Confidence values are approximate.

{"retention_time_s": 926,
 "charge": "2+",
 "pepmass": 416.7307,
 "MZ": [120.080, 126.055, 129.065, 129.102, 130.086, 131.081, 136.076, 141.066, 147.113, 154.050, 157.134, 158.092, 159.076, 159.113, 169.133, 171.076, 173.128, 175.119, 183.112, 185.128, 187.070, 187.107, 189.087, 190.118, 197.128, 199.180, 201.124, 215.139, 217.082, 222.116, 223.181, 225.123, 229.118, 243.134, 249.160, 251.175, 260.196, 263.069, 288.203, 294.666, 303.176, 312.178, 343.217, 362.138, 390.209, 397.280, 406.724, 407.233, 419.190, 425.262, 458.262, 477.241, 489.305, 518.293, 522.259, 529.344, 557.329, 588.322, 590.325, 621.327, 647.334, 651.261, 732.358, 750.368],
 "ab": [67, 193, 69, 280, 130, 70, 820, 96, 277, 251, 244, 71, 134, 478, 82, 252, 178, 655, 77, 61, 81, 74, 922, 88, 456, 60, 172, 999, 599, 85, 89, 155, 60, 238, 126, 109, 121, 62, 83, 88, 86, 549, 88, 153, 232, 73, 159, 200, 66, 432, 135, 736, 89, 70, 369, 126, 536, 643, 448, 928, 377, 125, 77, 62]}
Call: ELLSSQR (98%)
Intensity explained: 23%; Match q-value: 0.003; Source protein: SH3 and PX domain-containing protein 2B (SH3PXD2B, A1X283); Protein's organism: Homo sapiens
Assigned peaks:
175.119	y1
303.176	y2
390.209	y3
477.241	y4
590.325	y5
243.134	b2
158.092	y1-NH3
225.123	b2-H2O
215.139	a2

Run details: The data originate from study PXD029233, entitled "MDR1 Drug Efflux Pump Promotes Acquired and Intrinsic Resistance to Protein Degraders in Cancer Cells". The sample material stems from Homo sapiens. The digest was prepared with trypsin. The experiment used HCD for fragmentation.